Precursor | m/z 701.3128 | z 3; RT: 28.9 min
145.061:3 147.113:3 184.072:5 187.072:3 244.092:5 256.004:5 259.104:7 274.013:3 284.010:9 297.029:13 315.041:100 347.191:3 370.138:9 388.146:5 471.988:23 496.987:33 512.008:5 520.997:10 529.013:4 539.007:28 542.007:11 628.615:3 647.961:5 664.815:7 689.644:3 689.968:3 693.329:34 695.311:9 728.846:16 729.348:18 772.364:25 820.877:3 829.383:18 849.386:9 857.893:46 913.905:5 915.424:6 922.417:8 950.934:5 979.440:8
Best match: GSGGEGNSAGGAERPGPMGEAEK
Chance of being right: 99%
Alternatives: none
Mods: none; Molecular formula: C82H132N28O35S; Calculated monoisotopic mass: 2100.9131 Da; Error: +1.7 ppm; Explained intensity: 49%; Bond coverage: 12 of 22; Species: Homo sapiens; Observed mass: 2100.917 Da; Order not shown by the fragments: G1-S2, G11-R14, P15-E20, A21-E22
Ions assigned:
b2 145.061
y1 147.113
b3-H2O 184.072
int. GE 187.072
int. GGE 244.092
b4 259.104
y3 347.191
b5-H2O 370.138
b5 388.146
y13 2+ 664.815
y14 2+ 693.329
p-H2O 3+ 695.311
y15 2+ 728.846
y15 2+ M+1 729.348
y16 2+ 772.364
y17-NH3 2+ 820.877
y17 2+ 829.383
y18-NH3 2+ 849.386
y18 2+ 857.893
y9 915.424
y19 2+ 922.417
y20 2+ 950.934
y21 2+ 979.440

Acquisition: The sample derives from Homo sapiens. Precursor fragmentation: HCD.